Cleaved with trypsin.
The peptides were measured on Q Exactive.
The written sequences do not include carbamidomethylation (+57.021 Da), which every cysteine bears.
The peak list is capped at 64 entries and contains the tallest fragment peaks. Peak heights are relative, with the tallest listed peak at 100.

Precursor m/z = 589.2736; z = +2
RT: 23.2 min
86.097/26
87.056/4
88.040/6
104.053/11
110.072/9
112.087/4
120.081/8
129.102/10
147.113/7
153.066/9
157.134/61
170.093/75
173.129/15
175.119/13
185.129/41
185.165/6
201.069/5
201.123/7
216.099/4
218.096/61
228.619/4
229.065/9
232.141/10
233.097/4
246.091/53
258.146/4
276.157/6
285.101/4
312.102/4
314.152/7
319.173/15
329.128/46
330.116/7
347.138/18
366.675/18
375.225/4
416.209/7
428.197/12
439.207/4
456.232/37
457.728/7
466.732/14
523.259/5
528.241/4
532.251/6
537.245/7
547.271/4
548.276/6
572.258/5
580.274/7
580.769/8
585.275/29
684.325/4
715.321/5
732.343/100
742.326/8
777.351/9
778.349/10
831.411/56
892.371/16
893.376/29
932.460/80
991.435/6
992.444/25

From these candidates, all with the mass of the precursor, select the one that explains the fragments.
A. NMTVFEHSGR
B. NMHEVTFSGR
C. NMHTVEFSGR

Option A. Per candidate, the matched b and y ions number 14 for A, 7 for B and 7 for C.

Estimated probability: 99%
Assignments: {"y6": 732.343, "y8": 932.460, "a2": 218.096, "y7": 831.411, "b2": 246.091, "b3-H2O": 329.128, "y4": 456.232, "y5": 585.275, "b3": 347.138, "y6^2+": 366.675, "int(TV-CO)": 173.129, "y3": 319.173, "y8^2+": 466.732, "y1": 175.119, "b4-H2O": 428.197, "M immonium": 104.053, "y2": 232.141, "H immonium": 110.072, "b2-NH3": 229.065, "F immonium": 120.081, "y8-H2O^2+": 457.728, "precursor-H2O^2+": 580.274, "int(TV)": 201.123, "b3-NH3": 330.116, "y7^2+": 416.209, "y9^2+": 532.251, "y6-NH3": 715.321, "int(MT)": 233.097, "R-NH3 immonium": 112.087, "a1": 87.056, "y4-NH3": 439.207}